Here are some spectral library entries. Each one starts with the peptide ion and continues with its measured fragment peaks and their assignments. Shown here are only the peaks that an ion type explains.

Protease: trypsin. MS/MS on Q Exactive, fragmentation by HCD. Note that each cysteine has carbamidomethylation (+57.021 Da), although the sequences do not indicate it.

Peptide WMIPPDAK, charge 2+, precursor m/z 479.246
104.053 / 0.079 "imm M"
129.103 / 0.178 "y_1-H2O"
130.087 / 0.105 "y_1-NH3"
147.113 / 0.191 "y_1"
159.092 / 0.511 "imm W"
200.139 / 0.039 "y_2-H2O"
218.151 / 0.156 "y_2"
290.133 / 0.364 "a_2"
310.140 / 0.161 "int(PPD)"
318.127 / 0.244 "b_2"
381.176 / 0.052 "int(PPDA)"
430.229 / 0.145 "y_4"
509.269 / 0.093 "y_5-H2O"
527.283 / 1.000 "y_5"
640.368 / 0.205 "y_6"
771.406 / 0.067 "y_7"
Probability: 99%

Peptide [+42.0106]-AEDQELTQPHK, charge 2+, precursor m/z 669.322
101.072 / 0.132 "imm Q"
102.056 / 0.474 "imm E"
110.072 / 0.050 "imm H"
114.055 / 0.332 "b_1"
129.103 / 0.122 "y_1-H2O"
130.087 / 0.138 "y_1-NH3"
147.113 / 0.245 "y_1"
215.139 / 0.030 "int(LT)"
227.066 / 0.166 "int(ED-H2O)"
230.113 / 0.032 "int(TQ)"
235.120 / 0.252 "int(PH)"
240.099 / 0.024 "int(QE-H2O)"
243.098 / 0.312 "b_2"
244.093 / 0.184 "int(DQ)"
245.077 / 0.202 "int(ED)"
258.109 / 0.135 "int(QE)"
266.161 / 0.031 "y_2-H2O"
284.172 / 0.192 "y_2"
340.113 / 0.026 "b_3-H2O"
355.124 / 0.208 "int(EDQ-H2O)"
358.124 / 0.252 "b_3"
363.215 / 0.145 "y_3-H2O"
373.134 / 0.279 "int(EDQ)"
381.225 / 1.000 "y_3"
481.755 / 0.100 "y_8-H2O(2+)"
482.252 / 0.101 "y_8-NH3(2+)"
486.182 / 0.131 "b_4"
490.760 / 0.041 "y_8(2+)"
491.271 / 0.149 "y_4-H2O"
492.259 / 0.143 "y_4-NH3"
502.178 / 0.093 "int(EDQE)"
509.280 / 0.095 "y_4"
548.273 / 0.049 "y_9(2+)"
597.220 / 0.038 "b_5-H2O"
603.788 / 0.051 "y_10-H2O(2+)"
610.332 / 0.500 "y_5"
612.798 / 0.051 "y_10(2+)"
615.225 / 0.341 "b_5"
660.319 / 0.042 "parent-H2O(2+)"
723.414 / 0.465 "y_6"
834.444 / 0.108 "y_7-H2O"
852.457 / 0.483 "y_7"
962.509 / 0.027 "y_8-H2O"
963.501 / 0.158 "y_8-NH3"
980.518 / 0.142 "y_8"
1078.516 / 0.030 "y_9-NH3"
1095.539 / 0.183 "y_9"
Probability: 99%

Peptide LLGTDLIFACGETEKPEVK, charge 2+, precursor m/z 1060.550
129.103 / 0.077 "y_1-H2O"
130.087 / 0.025 "y_1-NH3"
147.113 / 0.071 "y_1"
199.181 / 0.216 "a_2"
227.103 / 0.024 "int(PE)"
227.176 / 0.203 "b_2"
246.181 / 0.148 "y_2"
256.094 / 0.020 "int(GTD-H2O)"
274.104 / 0.065 "int(GTD)"
284.198 / 0.050 "b_3"
326.172 / 0.058 "int(PEV)"
330.167 / 0.056 "int(TDL)"
342.203 / 0.056 "int(DLI)"
359.193 / 0.068 "int(TEK)"
367.236 / 0.020 "b_4-H2O"
387.189 / 0.241 "int(LGTD)"
443.248 / 0.018 "int(TDLI)"
454.267 / 0.109 "y_4-H2O"
472.277 / 0.688 "y_4"
482.261 / 0.188 "b_5-H2O"
500.272 / 0.392 "b_5"
585.362 / 0.195 "a_6"
595.344 / 0.216 "b_6-H2O"
600.373 / 0.181 "y_5"
613.357 / 0.390 "b_6"
697.836 / 0.026 "y_12(2+)"
698.451 / 0.114 "a_7"
708.433 / 0.088 "b_7-H2O"
726.443 / 0.147 "b_7"
729.416 / 0.050 "y_6"
810.925 / 0.048 "y_14(2+)"
830.464 / 0.131 "y_7"
855.491 / 0.017 "b_8-H2O"
918.958 / 0.025 "y_16(2+)"
944.548 / 0.018 "b_9"
947.473 / 0.137 "y_17(2+)"
959.510 / 0.057 "y_8"
995.508 / 0.017 "y_18-NH3(2+)"
1016.530 / 0.266 "y_9"
1051.545 / 0.054 "parent-H2O(2+)"
1159.542 / 0.022 "y_10-NH3"
1176.559 / 0.387 "y_10"
1247.597 / 0.512 "y_11"
1376.654 / 0.069 "y_12-H2O"
1394.665 / 1.000 "y_12"
1507.747 / 0.288 "y_13"
1520.730 / 0.017 "b_14"
1620.827 / 0.066 "y_14"
1735.874 / 0.069 "y_15"
1875.916 / 0.018 "y_17-H2O"
Probability: 99%